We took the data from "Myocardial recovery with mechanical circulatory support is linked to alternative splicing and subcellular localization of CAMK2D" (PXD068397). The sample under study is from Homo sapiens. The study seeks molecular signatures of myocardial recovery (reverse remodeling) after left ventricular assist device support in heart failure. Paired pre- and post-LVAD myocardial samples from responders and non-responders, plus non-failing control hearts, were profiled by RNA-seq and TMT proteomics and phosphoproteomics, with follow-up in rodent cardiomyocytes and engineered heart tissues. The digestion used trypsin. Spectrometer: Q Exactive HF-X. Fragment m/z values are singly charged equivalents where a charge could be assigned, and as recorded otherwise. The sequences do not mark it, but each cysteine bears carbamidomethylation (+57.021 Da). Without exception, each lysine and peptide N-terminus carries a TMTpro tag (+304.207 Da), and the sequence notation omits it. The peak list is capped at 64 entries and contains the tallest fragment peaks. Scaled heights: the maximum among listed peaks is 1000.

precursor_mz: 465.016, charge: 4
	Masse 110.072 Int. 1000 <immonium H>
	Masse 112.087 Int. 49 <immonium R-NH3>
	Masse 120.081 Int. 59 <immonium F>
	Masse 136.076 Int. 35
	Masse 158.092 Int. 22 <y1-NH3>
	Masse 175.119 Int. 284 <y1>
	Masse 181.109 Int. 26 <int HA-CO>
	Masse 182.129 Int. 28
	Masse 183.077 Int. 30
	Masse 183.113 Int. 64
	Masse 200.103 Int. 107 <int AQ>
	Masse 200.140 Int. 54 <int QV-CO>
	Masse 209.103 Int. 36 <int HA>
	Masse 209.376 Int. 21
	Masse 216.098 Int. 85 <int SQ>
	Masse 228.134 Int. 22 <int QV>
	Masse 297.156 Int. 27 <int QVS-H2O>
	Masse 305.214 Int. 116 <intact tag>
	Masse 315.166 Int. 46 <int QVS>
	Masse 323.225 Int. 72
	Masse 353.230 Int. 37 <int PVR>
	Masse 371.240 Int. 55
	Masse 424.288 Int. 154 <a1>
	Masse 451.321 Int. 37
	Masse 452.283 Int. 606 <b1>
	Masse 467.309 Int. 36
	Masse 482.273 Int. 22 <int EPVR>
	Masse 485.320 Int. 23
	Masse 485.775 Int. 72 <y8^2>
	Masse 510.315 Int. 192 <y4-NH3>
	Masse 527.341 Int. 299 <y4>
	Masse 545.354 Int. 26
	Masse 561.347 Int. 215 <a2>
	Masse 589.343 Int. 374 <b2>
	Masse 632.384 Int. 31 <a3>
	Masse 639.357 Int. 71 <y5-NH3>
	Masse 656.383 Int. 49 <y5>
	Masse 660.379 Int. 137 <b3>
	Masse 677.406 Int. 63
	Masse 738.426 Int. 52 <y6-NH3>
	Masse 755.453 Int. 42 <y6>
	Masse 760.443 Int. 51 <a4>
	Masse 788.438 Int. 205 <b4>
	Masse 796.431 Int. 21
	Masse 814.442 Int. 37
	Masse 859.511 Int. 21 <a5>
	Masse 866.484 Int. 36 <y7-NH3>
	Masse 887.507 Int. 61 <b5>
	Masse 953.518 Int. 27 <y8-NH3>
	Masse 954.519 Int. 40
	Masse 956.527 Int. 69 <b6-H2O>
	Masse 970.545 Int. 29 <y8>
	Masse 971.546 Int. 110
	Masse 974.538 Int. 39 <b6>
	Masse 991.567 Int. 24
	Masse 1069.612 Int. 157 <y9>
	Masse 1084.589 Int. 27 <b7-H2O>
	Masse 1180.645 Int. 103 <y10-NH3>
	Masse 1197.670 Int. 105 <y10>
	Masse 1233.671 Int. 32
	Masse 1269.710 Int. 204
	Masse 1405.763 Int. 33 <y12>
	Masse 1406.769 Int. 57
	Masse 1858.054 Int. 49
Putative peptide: FHAQVSQVEPVRR
Match probability: 99%
Modified residues: only the fixed ones
Formula: C76[13C]7H134N24[15N]2O22
Share of listed intensity explained: 83%
Backbone bonds with an ion: 10 of 12
Source protein: Protein-cysteine N-palmitoyltransferase HHAT-like protein (HHATL, Q9HCP6)
Residues: 228-240
Species: Homo sapiens
Order taken from the database: P10-R12